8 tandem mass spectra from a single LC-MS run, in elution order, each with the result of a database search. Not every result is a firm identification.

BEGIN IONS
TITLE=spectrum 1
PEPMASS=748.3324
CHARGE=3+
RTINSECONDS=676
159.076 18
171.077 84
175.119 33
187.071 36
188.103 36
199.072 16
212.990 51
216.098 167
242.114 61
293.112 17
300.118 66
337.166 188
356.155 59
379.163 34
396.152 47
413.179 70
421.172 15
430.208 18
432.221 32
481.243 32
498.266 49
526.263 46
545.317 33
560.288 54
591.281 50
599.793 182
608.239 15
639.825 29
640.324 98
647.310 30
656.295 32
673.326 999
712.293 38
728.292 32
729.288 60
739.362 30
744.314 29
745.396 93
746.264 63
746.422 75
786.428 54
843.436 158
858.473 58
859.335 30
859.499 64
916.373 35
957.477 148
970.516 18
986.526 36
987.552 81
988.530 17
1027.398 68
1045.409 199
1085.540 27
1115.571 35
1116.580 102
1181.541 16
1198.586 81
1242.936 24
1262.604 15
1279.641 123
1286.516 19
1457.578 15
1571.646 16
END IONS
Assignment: GEDGKDGSP[+15.9949]GEP[+15.9949]GANGLP[+15.9949]GAAGER
Assignment confidence: 0.75
Peak identities:
y1 175.119
y4 432.221
y6 560.288
y7 673.326
y7 2+ 337.166
y9 843.436
y10 957.477
y12 1085.540
y13 1198.586
y13 2+ 599.793
b2 187.071
b9 859.335
b10 916.373
b11 1045.409
b13 2+ 608.239
b14 1286.516
b16 1457.578
b16 2+ 729.288
y7-NH3 656.295
y13-NH3 1181.541
y13-NH3 2+ 591.281
b6-NH3 2+ 293.112
b8-H2O 728.292
b9-H2O 2+ 421.172
b11-H2O 1027.398
a2 159.076
internal-P[+15.9949]G 171.077
internal-P[+15.9949]GA 242.114
internal-P[+15.9949]GE 300.118
internal-P[+15.9949]GAN 356.155
internal-P[+15.9949]GANG 413.179
internal-P[+15.9949]GANGL 526.263

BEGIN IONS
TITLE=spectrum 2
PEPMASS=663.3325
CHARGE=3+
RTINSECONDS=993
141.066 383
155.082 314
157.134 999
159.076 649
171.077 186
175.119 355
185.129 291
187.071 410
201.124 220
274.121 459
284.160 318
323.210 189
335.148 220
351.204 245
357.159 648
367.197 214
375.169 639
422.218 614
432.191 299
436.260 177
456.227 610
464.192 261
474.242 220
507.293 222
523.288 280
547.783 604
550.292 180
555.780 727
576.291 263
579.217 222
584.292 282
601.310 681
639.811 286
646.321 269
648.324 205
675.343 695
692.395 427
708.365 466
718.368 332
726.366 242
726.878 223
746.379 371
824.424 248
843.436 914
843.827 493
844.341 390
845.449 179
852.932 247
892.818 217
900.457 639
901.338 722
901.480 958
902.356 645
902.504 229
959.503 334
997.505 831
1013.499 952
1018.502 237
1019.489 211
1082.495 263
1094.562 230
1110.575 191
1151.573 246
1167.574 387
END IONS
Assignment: GEPGPVGVQGPP[+15.9949]GPAGEEGKR
Assignment confidence: 0.65
Peak identities:
y1 175.119
y6 675.343
y7 746.379
y8 843.436
y8 2+ 422.218
y9 900.457
y10 1013.499
y11 2+ 555.780
y12 1167.574
y12 2+ 584.292
y13 2+ 648.324
y15 2+ 726.366
y17 2+ 824.424
y18 2+ 852.932
y19 3+ 601.310
b2 187.071
y13-NH3 2+ 639.811
a2 159.076
internal-PGPV 351.204
internal-PGPVGV 507.293

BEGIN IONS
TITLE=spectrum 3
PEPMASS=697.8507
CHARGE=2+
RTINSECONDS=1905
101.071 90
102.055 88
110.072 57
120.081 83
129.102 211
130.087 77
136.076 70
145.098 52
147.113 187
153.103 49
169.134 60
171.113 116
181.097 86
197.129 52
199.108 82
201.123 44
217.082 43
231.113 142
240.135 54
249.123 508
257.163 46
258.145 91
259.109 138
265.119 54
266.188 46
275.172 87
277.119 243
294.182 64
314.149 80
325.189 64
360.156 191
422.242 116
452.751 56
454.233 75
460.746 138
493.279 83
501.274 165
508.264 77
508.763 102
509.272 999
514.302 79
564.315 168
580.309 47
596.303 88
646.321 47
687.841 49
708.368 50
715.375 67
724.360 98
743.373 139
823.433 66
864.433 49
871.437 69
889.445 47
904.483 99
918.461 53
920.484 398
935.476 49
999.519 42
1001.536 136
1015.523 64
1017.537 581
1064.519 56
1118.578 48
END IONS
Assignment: not identified

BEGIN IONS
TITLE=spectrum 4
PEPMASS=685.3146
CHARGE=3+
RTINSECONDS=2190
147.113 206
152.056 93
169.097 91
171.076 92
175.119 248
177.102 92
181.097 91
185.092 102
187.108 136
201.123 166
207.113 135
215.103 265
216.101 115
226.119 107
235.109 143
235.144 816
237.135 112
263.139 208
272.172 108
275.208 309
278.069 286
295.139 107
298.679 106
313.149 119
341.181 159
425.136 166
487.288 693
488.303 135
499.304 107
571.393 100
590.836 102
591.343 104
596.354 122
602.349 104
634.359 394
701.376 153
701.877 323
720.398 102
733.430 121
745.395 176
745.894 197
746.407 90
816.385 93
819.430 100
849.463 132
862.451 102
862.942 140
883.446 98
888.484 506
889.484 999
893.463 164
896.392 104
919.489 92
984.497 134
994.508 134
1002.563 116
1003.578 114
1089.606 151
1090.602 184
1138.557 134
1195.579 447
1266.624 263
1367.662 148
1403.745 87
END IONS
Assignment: VYC[+57.0215]N[+0.9840]FTAGGSTC[+57.0215]VFPDKK at M+2
Assignment confidence: 0.85
Other candidates: VYC[+57.0215]NFTAGGSTC[+57.0215]VFPDKK at M+3, probability 0.05
Calculated monoisotopic mass: 2050.9128 Da; Bonds covered: 12 of 17; Taxon: Homo sapiens
Peak identities under the best match:
y1 147.113
y2 275.208
y4 487.288
y5 634.359
y6 733.430
y7 893.463
y8 994.508
y10 1138.557
y11 1195.579
y12 1266.624
y13 1367.662
b2 263.139
y3-NH3 2+ 187.108
a2 235.144
internal-PDK 341.181

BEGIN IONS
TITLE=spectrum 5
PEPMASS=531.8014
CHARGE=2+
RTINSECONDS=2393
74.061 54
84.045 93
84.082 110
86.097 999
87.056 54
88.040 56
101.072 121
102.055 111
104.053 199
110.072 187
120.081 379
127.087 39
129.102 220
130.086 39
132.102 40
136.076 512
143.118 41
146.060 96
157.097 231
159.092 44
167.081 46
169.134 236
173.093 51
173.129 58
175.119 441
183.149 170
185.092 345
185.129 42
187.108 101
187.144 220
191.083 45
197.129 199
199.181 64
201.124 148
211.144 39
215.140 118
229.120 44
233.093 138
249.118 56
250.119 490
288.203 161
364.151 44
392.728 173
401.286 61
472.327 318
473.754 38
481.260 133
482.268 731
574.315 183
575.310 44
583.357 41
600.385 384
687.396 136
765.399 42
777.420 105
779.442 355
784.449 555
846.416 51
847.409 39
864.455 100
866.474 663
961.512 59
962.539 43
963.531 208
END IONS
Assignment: not identified

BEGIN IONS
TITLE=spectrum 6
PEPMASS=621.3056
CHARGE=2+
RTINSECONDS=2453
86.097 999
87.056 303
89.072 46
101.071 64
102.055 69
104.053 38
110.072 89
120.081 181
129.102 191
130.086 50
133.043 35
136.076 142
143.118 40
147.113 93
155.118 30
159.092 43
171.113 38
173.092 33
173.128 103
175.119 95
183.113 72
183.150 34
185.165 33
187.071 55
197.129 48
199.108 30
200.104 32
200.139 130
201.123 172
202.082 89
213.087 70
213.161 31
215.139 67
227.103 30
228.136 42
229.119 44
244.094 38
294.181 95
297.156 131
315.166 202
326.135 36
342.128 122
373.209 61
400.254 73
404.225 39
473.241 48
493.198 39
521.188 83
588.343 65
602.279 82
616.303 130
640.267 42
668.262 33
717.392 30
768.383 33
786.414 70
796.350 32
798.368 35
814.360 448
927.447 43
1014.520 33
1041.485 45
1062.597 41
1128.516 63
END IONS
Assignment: no peptide assigned

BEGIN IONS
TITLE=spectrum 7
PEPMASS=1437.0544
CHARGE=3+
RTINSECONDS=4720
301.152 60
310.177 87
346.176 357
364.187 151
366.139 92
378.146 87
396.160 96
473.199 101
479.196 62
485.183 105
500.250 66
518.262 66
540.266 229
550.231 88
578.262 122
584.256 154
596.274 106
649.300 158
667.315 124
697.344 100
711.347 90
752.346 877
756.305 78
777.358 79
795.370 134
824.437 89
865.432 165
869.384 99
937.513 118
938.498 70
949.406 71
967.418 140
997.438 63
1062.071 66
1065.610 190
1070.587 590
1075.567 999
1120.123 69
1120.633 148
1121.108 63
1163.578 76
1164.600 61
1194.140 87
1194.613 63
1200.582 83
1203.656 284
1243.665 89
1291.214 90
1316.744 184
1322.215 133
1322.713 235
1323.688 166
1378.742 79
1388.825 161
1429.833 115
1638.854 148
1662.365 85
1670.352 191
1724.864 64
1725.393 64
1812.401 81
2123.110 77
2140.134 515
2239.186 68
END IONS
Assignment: VTYMTAQGDPEEEVIGTVM[+15.9949]VPGSQNNLLLKPLLPDTEYK at M+3
Assignment confidence: 0.85
Calculated monoisotopic mass: 4305.1436 Da; Bonds covered: 17 of 38; Taxon: Homo sapiens
Peak identities:
y2 310.177
y4 540.266
y6 752.346
y7 865.432
y9 1075.567
y10 1203.656
y11 1316.744
y12 1429.833
y19 2+ 1070.587
y20 2+ 1120.123
y24 2+ 1322.215
y25 2+ 1378.742
b3 364.187
b5 596.274
b6 667.315
b7 795.370
b9 967.418
y19-NH3 2+ 1062.071
b3-H2O 346.176
b5-H2O 578.262
b6-H2O 649.300
b7-H2O 777.358
b9-H2O 949.406
internal-TAQ 301.152
internal-TYM-H2O 378.146
internal-TYM 396.160
internal-PEEEV 584.256
internal-PEEEVI 697.344
y20 2+ iso1 1120.633
y24 2+ iso1 1322.713

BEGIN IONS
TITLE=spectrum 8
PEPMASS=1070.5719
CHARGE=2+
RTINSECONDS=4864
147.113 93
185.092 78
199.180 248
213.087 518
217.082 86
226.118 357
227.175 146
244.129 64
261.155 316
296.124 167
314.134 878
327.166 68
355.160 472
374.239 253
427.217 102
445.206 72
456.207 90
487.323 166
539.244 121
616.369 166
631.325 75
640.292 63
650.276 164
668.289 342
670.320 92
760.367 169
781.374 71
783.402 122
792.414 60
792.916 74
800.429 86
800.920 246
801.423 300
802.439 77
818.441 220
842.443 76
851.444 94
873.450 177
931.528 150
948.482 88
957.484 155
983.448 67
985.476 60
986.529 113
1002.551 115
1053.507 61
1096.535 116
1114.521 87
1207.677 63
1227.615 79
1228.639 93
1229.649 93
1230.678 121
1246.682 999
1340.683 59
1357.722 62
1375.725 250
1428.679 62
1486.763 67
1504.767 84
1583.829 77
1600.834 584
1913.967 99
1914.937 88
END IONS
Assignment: ILPDTPQEPFALW[+15.9949]EILNK
Assignment confidence: 0.75
Peak identities:
y1 147.113
y2 261.155
y3 374.239
y4 487.323
y5 616.369
y6 818.441
y7 931.528
y10 1246.682
y11 1375.725
y13 1600.834
y13 2+ 800.920
y14 2+ 851.444
y16 1913.967
y16 2+ 957.484
b2 227.175
y2-NH3 244.129
y6-H2O 800.429
y10-NH3 1229.649
y11-H2O 1357.722
y12-NH3 1486.763
y13-NH3 2+ 792.414
y14-H2O 2+ 842.443
y16-H2O 2+ 948.482
a2 199.180
internal-PD-CO 185.092
internal-PD 213.087
internal-DT 217.082
internal-PQ 226.118
internal-PDT-H2O 296.124
internal-PDT 314.134
internal-TPQ 327.166
internal-PQE 355.160
internal-LPDT 427.217
internal-LW[+15.9949]E 445.206
internal-TPQE 456.207
internal-PDTPQ 539.244
internal-PFALW[+15.9949] 631.325
internal-PDTPQE 668.289
internal-PQEPFA 670.320
internal-PFALW[+15.9949]E 760.367
y13-NH3 2+ iso1 792.916
y13 2+ iso1 801.423

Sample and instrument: The sample material stems from Homo sapiens. Sample conditions: material: dermis (de-epithelialized skin); extract: 0.5 M sodium chloride (loosely bound ECM fraction). The enzyme used for digestion was trypsin. Spectra from Q Exactive.